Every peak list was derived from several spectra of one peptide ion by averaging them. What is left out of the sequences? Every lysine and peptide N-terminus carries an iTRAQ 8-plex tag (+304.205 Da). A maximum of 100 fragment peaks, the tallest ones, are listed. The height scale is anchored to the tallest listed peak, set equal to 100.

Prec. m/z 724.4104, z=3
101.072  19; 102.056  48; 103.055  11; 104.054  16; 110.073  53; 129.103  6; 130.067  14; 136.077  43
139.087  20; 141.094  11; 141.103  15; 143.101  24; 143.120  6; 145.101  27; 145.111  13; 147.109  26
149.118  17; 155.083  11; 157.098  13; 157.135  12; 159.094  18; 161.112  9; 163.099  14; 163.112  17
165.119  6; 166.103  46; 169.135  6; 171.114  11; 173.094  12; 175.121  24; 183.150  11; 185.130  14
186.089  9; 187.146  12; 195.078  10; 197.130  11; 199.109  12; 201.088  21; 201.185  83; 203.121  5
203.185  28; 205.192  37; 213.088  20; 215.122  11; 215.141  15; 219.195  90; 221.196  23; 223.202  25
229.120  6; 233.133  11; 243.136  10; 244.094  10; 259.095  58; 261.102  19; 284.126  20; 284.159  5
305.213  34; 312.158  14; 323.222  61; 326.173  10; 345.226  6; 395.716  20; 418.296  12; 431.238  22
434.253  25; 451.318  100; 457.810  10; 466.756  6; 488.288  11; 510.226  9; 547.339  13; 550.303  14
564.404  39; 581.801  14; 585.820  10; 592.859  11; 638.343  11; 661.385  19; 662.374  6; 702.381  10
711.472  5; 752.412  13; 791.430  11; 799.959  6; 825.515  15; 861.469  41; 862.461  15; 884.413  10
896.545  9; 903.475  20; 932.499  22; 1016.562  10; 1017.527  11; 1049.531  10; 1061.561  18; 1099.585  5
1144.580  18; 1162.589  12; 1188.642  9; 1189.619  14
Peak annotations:
102.056	E immonium
305.213	whole tag
434.253	b(1)
451.318	y(1)
547.339	b(2)
564.404	y(2)
661.385	b(3)
711.472	y(3)
825.515	y(4)
861.469	b(5)
862.461	b(5) M+1
896.545	y(5)
932.499	b(6)
1144.580	b(8)-18
1162.589	b(8)
Proposed sequence: ELNEAAETLANFLK
Match confidence: very strong
Elemental formula: C83[13C]14H159N23[15N]2O30 | Monoisotopic mass: 2170.2095 Da | Explained intensity: 22% | Bonds covered: 11 of 13 | Taxon: Escherichia coli | Order not shown by the fragments: E4-A5, E7-T8

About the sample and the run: Species: Escherichia coli. Fragmentation used: HCD.